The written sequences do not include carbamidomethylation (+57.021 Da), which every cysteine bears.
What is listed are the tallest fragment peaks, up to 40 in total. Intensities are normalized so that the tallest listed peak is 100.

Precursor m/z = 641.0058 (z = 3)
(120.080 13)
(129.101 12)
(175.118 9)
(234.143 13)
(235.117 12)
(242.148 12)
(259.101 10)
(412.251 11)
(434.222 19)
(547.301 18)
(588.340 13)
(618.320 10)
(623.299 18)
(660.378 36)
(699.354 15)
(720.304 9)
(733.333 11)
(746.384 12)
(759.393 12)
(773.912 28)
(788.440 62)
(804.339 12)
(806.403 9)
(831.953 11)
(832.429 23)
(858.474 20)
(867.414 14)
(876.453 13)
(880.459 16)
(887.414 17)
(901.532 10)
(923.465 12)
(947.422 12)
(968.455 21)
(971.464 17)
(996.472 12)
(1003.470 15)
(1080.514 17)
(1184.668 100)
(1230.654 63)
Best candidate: SGNVQNHPSVLQIIAESK (90%)
PTMs: none; Calculated mass: 1920.0065 Da; Intensity explained: 50%; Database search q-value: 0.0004; Source protein: Uncharacterized protein (PPAR00522_LOCUS20235, A0A7S0VQ69); Precursor neutral mass: 1919.996 Da
Fragment annotation: {"1184.668": "y11", "788.440": "y7", "660.378": "y6", "773.912": "y14-NH3^2", "434.222": "y4", "547.301": "y5", "880.459": "y16-NH3^2", "1003.470": "b10-NH3", "234.143": "y2", "235.117": "internal HP", "129.101": "y1-H2O", "242.148": "internal LQ", "831.953": "y15^2", "901.532": "y8", "259.101": "b3", "720.304": "b7-NH3"}

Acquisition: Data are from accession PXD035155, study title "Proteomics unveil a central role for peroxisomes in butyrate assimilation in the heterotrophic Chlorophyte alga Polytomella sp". The sample was prepared from Polytomella sp. SAG 198.80. Conditions of this sample: strain: SAG 198.80; material: cells; medium: HAP medium with acetate (1 gC/L); time: exponential growth phase. Cleavage enzyme: trypsin. Recorded on Q Exactive HF.